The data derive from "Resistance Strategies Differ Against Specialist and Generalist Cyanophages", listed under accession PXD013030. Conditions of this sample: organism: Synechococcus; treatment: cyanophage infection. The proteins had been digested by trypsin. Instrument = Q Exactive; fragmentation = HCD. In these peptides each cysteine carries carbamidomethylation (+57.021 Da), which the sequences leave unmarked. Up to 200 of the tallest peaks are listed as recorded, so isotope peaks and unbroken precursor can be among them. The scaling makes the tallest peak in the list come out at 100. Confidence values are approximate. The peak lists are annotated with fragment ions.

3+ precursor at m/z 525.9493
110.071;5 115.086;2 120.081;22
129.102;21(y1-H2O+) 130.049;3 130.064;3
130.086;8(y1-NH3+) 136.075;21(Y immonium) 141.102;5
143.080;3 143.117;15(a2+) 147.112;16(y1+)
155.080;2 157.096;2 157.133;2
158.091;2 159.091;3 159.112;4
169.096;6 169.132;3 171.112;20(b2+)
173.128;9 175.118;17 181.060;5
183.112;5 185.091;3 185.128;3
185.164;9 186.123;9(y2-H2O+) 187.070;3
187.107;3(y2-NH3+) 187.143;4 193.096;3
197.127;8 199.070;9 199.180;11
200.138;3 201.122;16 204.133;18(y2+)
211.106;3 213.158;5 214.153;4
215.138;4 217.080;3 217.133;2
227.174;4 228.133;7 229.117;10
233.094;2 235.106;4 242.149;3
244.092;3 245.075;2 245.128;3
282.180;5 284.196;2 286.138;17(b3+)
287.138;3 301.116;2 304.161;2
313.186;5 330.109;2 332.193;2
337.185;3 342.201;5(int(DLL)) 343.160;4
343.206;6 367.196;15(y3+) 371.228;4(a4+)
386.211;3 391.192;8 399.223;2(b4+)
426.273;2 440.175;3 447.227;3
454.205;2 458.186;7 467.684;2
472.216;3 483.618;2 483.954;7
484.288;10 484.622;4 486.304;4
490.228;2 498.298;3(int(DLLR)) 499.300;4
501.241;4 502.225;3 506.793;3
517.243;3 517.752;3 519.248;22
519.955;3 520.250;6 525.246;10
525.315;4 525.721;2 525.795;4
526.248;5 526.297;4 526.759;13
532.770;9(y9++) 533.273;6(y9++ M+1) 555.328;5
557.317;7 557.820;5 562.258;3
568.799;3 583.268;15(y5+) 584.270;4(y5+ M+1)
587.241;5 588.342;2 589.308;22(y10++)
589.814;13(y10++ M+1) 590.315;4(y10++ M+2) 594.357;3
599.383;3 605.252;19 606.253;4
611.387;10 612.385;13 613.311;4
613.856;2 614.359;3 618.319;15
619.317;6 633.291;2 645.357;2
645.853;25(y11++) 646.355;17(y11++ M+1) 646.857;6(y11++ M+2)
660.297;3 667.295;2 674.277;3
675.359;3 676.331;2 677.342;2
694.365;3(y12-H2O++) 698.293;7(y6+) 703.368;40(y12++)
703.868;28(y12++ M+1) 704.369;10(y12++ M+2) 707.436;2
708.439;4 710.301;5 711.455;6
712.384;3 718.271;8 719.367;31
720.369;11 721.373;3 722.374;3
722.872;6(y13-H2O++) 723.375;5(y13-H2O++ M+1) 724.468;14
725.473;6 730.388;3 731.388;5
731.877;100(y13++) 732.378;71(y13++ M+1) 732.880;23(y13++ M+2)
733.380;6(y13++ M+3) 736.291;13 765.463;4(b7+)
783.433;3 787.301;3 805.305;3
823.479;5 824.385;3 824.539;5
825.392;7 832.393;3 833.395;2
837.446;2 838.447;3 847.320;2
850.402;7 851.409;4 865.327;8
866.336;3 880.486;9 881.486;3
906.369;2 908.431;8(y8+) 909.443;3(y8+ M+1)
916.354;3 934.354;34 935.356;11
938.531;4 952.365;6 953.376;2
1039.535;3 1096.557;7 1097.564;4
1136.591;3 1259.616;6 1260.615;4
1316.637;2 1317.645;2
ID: LGDLLRPLN[Deamidated]SEYGK
Confidence: 99%
Other possibilities: -
Modifications: deamidation on N9 | Chemical formula: C70H114N18O23 | Calculated mass: 1574.8304 Da | Intensity explained: 42% | Cleavages seen: 12 of 13 | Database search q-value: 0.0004 | Stretches of unproven order: S10-E11